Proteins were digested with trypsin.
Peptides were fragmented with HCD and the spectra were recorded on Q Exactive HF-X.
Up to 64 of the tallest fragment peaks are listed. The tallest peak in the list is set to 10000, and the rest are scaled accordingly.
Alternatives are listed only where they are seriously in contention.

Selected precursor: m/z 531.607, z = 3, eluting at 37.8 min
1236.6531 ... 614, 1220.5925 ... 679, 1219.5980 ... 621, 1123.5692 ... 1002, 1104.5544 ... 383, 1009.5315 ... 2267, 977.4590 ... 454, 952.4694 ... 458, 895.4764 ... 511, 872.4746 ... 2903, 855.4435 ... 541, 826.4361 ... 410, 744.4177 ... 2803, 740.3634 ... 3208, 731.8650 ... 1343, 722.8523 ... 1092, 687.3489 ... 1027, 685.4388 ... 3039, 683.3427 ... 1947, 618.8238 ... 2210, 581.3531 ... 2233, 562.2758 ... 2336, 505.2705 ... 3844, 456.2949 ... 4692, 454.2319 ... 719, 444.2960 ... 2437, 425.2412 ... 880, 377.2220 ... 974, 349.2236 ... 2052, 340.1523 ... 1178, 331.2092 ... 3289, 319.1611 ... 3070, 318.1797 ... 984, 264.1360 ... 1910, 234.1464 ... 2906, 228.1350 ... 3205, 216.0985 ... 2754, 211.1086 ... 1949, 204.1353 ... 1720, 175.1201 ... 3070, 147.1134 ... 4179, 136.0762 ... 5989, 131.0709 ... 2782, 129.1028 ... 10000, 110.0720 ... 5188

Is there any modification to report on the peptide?
Modifications to report: none.

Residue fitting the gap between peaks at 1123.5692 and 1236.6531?
Here the gap is 113.0839, a match for leucine or isoleucine (L/I) with its residue mass of 113.0841.

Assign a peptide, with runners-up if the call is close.
LNELNNLRDNYSK
Confidence: confident, 99%

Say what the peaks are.
129.1028: y1-H2O
136.0762: imm Y
147.1134: y1
211.1086: b2-NH3
228.1350: b2
234.1464: y2
340.1523: b3-NH3
562.2758: y9++
618.8238: y10++
683.3427: y11++
731.8650: y12-NH3++
740.3634: y12++
895.4764: y7
1123.5692: y9
1219.5980: y10-NH3
1220.5925: y10-NH3 M+1
1236.6531: y10